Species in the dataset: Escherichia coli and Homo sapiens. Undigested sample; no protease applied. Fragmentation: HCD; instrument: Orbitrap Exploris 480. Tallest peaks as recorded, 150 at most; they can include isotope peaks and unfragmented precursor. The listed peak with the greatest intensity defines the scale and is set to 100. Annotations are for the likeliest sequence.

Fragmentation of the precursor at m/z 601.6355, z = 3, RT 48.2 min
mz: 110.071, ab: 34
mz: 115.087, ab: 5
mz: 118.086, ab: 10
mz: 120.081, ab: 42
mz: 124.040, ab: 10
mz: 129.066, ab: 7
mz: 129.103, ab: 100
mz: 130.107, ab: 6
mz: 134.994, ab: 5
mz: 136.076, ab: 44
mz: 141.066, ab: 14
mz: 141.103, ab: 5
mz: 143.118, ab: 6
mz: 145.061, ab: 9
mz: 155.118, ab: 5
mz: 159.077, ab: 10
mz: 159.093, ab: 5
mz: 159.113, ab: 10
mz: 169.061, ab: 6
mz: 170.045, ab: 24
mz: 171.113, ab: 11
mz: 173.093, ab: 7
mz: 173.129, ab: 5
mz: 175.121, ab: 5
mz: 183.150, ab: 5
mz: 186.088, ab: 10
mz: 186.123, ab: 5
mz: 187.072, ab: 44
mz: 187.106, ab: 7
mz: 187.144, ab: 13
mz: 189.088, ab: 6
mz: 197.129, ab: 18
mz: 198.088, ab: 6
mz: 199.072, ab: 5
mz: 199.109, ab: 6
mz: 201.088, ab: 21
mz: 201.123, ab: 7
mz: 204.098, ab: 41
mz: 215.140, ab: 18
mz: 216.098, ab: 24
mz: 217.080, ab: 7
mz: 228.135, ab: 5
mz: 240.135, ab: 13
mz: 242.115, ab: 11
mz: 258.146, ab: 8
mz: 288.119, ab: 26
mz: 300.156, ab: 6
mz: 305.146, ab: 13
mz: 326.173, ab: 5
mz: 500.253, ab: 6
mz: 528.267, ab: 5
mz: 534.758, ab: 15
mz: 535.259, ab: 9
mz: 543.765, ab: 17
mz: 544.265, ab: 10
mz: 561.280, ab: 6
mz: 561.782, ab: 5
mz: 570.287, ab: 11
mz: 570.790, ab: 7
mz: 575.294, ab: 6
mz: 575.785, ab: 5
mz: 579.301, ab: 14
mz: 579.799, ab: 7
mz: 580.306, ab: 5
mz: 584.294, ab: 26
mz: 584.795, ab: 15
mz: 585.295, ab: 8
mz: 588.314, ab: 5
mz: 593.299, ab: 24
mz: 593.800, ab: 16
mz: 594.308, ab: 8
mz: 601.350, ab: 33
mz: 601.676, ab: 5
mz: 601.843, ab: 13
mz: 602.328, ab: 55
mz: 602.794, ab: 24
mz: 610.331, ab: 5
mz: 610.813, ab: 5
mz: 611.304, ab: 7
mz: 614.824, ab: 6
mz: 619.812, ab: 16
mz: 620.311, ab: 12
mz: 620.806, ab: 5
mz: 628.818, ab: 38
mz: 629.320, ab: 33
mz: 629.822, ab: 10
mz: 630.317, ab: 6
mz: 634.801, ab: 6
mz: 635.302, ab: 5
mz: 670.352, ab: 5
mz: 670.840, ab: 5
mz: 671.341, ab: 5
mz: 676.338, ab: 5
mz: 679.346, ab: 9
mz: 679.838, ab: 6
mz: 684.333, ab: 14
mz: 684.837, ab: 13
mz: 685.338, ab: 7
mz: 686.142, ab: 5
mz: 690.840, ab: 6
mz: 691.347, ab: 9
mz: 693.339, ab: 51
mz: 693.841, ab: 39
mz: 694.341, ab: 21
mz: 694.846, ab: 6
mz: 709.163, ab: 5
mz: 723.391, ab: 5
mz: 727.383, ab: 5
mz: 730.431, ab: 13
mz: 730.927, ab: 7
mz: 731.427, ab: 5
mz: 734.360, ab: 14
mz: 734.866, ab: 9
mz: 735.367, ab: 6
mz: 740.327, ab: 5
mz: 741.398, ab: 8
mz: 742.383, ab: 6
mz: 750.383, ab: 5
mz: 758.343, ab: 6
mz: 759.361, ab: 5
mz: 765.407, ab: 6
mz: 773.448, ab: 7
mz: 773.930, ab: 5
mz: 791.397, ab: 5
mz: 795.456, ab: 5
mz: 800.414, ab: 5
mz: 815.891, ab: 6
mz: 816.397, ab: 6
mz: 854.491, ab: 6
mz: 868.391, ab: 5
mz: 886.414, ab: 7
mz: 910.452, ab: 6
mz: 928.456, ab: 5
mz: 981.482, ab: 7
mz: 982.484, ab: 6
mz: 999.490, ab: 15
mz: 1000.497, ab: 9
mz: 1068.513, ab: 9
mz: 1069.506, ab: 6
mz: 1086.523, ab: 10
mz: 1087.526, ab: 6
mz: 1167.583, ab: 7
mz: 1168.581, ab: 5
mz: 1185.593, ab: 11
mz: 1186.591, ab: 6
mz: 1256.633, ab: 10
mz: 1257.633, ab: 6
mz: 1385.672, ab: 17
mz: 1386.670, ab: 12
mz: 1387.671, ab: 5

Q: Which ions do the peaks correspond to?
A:
204.098: y2
305.146: y3
258.146: b2
758.343: b6
886.414: b7
999.490: b8
500.253: b8^2
1086.523: b9
543.765: b9^2
1185.593: b10
593.299: b10^2
1256.633: b11
628.818: b11^2
1385.672: b12
693.339: b12^2
186.088: y2-18
187.072: y2-17
288.119: y3-17
240.135: b2-18
868.391: b7-18
981.482: b8-18
1068.513: b9-18
534.758: b9-18^2
1167.583: b10-18
584.294: b10-18^2
619.812: b11-18^2
684.333: b12-18^2
791.397: b14-18^2
143.118: internal VA-28
171.113: internal VA
173.093: internal AE-28
173.129: internal LS-28
187.144: internal IT-28
197.129: internal IT-18
198.088: internal TN-18
201.088: internal AE
201.123: internal LS
215.140: internal IT
216.098: internal TN
300.156: internal VAE
110.071: imm(H)
136.076: imm(Y)
535.259: b9-18^2 iso1
544.265: b9^2 iso1
584.795: b10-18^2 iso1
585.295: b10-18^2 iso2
593.800: b10^2 iso1
620.311: b11-18^2 iso1
629.320: b11^2 iso1
629.822: b11^2 iso2
684.837: b12-18^2 iso1
685.338: b12-18^2 iso2
693.841: b12^2 iso1
694.341: b12^2 iso2
694.846: b12^2 iso3
982.484: b8-18 iso1
1000.497: b8 iso1
1087.526: b9 iso1
1168.581: b10-18 iso1
1186.591: b10 iso1
1257.633: b11 iso1
1386.670: b12 iso1
1387.671: b12 iso2

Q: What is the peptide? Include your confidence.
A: {"EKAYHEQLSVAEITNA": "firm, 99%"}

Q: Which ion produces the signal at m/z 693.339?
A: Peak at m/z 693.339, assigned b12^2: the first 12 residues (EKAYHEQLSVAE), charge 2+.